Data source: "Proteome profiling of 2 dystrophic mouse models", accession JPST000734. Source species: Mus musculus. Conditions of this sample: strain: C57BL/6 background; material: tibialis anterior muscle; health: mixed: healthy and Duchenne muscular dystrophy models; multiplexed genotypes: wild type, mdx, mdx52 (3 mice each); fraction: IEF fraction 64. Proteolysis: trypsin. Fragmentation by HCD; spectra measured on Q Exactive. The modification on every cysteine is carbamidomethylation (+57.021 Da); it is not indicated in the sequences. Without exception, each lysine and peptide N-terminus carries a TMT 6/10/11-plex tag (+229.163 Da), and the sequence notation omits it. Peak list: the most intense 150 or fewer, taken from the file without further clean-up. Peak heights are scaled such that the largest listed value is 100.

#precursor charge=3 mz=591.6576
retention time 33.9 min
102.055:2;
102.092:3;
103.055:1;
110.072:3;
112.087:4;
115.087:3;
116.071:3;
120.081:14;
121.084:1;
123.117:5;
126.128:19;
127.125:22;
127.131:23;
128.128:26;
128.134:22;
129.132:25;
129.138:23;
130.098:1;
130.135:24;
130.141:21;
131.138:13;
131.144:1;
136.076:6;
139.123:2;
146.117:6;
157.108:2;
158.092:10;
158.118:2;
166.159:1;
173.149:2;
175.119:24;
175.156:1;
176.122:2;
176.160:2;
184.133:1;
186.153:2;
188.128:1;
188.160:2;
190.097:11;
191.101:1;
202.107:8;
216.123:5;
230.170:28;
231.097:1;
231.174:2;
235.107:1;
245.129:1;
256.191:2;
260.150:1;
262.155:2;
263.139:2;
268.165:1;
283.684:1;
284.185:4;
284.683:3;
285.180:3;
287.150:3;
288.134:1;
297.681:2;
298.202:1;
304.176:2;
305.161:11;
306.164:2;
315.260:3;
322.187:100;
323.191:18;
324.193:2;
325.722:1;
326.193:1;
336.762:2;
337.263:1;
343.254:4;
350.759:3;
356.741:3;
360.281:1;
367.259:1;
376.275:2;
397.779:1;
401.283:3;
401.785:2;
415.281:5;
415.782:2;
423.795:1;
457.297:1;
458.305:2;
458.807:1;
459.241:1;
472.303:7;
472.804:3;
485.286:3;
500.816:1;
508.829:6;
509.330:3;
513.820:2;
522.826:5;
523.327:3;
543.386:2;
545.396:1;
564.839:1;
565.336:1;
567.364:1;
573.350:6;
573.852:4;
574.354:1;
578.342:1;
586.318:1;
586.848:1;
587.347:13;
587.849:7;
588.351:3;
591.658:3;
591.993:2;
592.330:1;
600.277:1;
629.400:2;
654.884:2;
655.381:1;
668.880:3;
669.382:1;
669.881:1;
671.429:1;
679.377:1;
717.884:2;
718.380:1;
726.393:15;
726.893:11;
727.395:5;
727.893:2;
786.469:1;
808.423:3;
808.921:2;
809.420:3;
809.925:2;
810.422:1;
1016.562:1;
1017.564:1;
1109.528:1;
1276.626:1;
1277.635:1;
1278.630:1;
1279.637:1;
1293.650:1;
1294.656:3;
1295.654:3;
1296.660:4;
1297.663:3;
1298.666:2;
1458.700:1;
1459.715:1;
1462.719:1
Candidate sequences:
* LKENTEYN[Deamidated]FR	0.99
Chemical formula: C74[13C]8H127N17[15N]2O24
Error: -0.0 ppm
Bonds covered: 9 of 9
Order not shown by the fragments: none
Peak labels: y1 (175.119); y2 (322.187); y4 (600.277); b1 (343.254); b2(2+) (350.759); b3(2+) (415.281); b4(2+) (472.303); b5(2+) (522.826); b6(2+) (587.347); b7(2+) (668.880); b8(2+) (726.393); y1-H2O (157.108); y1-NH3 (158.092); y2-H2O (304.176); y2-NH3 (305.161); b5-H2O(2+) (513.820); b6-H2O(2+) (578.342); b8-NH3(2+) (717.884); a1 (315.260); precursor(3+) (591.658); internal TE (231.097); immonium E (102.055); immonium R-NH3 (112.087); immonium F (120.081); immonium Y (136.076); intact tag (230.170); tag reporter (126.128); tag reporter (127.125); tag reporter (127.131); tag reporter (128.128); tag reporter (128.134); tag reporter (129.132); tag reporter (129.138); tag reporter (130.135); tag reporter (130.141); tag reporter (131.138); tag reporter (131.144); immonium F 13C (121.084); y1 13C (176.122); intact tag 13C (231.174); y2-NH3 13C (306.164); y2 13C (323.191); y2 13C2 (324.193); b3(2+) 13C (415.782); b4(2+) 13C (472.804); b5(2+) 13C (523.327); b6(2+) 13C (587.849); b6(2+) 13C2 (588.351); precursor(3+) 13C (591.993); precursor(3+) 13C2 (592.330); b7(2+) 13C (669.382); b7(2+) 13C2 (669.881); b8-NH3(2+) 13C (718.380); b8(2+) 13C (726.893); b8(2+) 13C2 (727.395); b8(2+) 13C3 (727.893)